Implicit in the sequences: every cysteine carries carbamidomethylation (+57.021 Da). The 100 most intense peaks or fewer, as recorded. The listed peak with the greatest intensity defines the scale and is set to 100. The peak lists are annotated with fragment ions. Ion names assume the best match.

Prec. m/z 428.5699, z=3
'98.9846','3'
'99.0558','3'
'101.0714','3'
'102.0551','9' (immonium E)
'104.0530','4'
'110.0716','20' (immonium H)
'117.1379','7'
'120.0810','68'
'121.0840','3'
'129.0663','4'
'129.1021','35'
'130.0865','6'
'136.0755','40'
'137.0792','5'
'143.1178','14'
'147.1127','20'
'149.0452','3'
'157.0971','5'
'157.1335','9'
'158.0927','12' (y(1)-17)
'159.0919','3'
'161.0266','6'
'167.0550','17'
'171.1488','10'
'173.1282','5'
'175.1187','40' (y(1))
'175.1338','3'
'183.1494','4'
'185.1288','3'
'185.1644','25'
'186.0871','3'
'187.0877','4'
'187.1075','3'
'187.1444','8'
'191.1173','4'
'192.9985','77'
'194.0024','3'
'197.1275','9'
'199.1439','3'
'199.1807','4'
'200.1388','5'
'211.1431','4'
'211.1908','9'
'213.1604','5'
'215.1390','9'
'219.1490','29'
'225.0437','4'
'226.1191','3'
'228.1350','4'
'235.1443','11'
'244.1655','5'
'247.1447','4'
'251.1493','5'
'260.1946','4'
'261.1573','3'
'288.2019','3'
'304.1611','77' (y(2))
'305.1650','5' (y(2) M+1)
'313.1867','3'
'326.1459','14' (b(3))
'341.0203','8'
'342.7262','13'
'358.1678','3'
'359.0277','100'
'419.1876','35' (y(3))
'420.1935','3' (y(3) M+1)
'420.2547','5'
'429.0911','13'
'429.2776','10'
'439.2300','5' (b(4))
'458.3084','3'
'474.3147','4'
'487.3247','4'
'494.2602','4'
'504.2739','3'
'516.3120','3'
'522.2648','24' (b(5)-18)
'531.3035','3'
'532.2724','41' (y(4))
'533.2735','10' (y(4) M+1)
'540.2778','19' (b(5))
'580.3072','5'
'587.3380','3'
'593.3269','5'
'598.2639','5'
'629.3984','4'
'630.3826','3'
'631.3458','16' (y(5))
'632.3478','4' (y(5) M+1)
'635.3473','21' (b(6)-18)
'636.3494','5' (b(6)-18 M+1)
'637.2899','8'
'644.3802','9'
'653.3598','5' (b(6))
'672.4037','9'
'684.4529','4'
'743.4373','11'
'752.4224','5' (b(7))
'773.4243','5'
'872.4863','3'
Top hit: TSHITIVLDER
P(correct): 99%
Modified residues: none
Error: -0.2 ppm
Matched intensity: 32%
Cleavages seen: 8 of 10
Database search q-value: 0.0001
Observed mass: 1282.688 Da
Order not shown by the fragments: T1-H3

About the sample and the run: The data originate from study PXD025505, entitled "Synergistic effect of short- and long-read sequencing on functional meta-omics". Experimental condition: organism: human gut metagenome; material: feces; clinical group: healthy; extract: protein fraction from sequential DNA/RNA/protein extraction, in-gel tryptic digest. Peptides were produced with trypsin as the protease. Recorded on Q Exactive HF.